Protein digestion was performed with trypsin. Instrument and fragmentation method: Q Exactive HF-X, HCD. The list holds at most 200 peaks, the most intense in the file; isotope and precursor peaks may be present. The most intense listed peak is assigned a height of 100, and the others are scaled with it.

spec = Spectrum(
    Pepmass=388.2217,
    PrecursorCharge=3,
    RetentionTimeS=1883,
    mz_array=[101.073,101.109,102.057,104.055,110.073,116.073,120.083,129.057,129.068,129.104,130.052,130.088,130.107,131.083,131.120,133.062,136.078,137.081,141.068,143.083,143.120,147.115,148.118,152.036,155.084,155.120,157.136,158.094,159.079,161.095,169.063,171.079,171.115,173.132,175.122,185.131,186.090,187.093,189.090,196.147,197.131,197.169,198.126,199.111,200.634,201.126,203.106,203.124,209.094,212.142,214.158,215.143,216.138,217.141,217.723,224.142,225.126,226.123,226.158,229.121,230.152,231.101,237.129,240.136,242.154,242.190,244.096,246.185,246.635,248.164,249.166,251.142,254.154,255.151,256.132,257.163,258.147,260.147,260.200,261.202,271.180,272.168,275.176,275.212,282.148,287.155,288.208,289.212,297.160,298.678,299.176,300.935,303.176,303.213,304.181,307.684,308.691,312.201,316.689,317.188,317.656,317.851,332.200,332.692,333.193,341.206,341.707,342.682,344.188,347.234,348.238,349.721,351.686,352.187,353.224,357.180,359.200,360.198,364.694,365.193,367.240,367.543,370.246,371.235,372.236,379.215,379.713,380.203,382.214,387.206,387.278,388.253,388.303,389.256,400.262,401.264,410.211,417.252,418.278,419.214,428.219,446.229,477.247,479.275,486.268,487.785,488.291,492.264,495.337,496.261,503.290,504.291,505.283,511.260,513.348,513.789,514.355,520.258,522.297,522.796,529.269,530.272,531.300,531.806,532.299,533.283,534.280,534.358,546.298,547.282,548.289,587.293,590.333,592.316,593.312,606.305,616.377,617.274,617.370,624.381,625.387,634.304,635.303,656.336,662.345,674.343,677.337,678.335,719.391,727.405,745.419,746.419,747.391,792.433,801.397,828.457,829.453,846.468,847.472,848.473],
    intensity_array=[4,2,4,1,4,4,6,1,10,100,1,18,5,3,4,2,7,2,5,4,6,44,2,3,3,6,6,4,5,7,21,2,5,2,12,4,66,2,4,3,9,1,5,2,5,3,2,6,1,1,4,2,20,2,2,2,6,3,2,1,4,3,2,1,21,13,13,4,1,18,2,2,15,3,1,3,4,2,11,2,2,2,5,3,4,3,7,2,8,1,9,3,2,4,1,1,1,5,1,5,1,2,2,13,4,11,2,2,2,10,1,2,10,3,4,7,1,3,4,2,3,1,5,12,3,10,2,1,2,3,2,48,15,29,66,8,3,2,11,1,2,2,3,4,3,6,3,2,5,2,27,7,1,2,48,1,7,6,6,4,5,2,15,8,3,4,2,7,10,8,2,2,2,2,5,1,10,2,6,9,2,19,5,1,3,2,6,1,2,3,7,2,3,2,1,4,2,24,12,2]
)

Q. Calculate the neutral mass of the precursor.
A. 1161.643 Da [(m/z − 1.00728) × 3].

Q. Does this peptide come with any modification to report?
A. Modifications to report: none.

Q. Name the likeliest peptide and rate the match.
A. TSKTELDQLK
Reliability: 0.99
Close rivals: none found

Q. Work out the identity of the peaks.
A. 101.07 is Q immonium; 101.11 is K immonium; 102.06 is E immonium; 129.10 is y1-H2O; 130.09 is y1-NH3; 130.11 is y1-H2O M+1; 147.12 is y1; 148.12 is y1 M+1; 161.10 is a2; 171.08 is b2-H2O; 189.09 is b2; 242.19 is y2-H2O; 260.20 is y2; 261.20 is y2 M+1; 299.18 is b3-H2O; 317.19 is b3; 344.19 is internal TEL; 357.18 is internal LDQ; 359.20 is internal KTE; 371.24 is y3-NH3; 372.24 is y3-NH3 M+1; 382.21 is precursor-H2O+++; 446.23 is internal SKTE; 479.28 is y8-NH3++; 486.27 is y4-NH3; 487.79 is y8++; 488.29 is y8++ M+1; 503.29 is y4; 504.29 is y4 M+1; 522.30 is y9-H2O++; 522.80 is y9-H2O++ M+1; 529.27 is b5-H2O; 530.27 is b5-H2O M+1; 531.30 is y9++; 531.81 is y9++ M+1; 547.28 is b5; 548.29 is b5 M+1; 616.38 is y5; 727.41 is y6-H2O; 745.42 is y6; 746.42 is y6 M+1; 828.46 is y7-H2O; 829.45 is y7-H2O M+1; 846.47 is y7; 847.47 is y7 M+1; 848.47 is y7 M+2

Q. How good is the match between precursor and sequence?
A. We calculate m/z 388.2153, so the error is +16.4 ppm.

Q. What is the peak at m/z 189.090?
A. The signal at m/z 189.090 corresponds to b2, namely the first 2 residues (TS), charge 1+.

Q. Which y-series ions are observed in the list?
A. y1, y2, y4, y5, y6, y7, y8 and y9.